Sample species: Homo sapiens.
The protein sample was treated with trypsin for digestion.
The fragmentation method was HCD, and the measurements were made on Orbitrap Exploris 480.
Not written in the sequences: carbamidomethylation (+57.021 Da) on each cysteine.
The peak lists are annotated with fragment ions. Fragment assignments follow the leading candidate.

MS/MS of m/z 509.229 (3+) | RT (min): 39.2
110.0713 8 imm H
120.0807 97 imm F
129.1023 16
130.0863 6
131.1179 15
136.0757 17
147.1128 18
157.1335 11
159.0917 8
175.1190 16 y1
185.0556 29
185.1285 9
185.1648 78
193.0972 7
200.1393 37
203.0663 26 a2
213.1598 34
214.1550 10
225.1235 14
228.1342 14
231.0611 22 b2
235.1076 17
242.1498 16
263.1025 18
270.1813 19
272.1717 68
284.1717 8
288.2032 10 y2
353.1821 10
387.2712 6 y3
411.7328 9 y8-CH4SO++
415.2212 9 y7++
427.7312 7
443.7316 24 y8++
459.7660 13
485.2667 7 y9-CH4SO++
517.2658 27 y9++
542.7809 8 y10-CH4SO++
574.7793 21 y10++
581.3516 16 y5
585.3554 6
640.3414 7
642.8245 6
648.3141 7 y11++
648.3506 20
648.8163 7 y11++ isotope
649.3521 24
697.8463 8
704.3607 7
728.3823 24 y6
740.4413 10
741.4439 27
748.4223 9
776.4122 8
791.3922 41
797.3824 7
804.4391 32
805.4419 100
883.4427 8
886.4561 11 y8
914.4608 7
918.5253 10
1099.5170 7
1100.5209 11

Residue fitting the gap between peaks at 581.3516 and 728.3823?
Measured gap 147.0307 versus residue mass 147.0354: a match to methionine (M) with oxidation.

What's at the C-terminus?
Arginine (R)

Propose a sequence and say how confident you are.
1) DDFDFGTM(ox)GHVIR [0.99]

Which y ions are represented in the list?
y1, y2, y3, y5, y6, y7, y8, y9, y10 and y11.

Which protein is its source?
NAD(P) transhydrogenase, mitochondrial (NNT, Q13423), residues 412 to 424.

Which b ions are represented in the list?
b2.

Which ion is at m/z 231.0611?
Peak at m/z 231.0611, assigned b2: the first 2 residues (DD), charge 1+.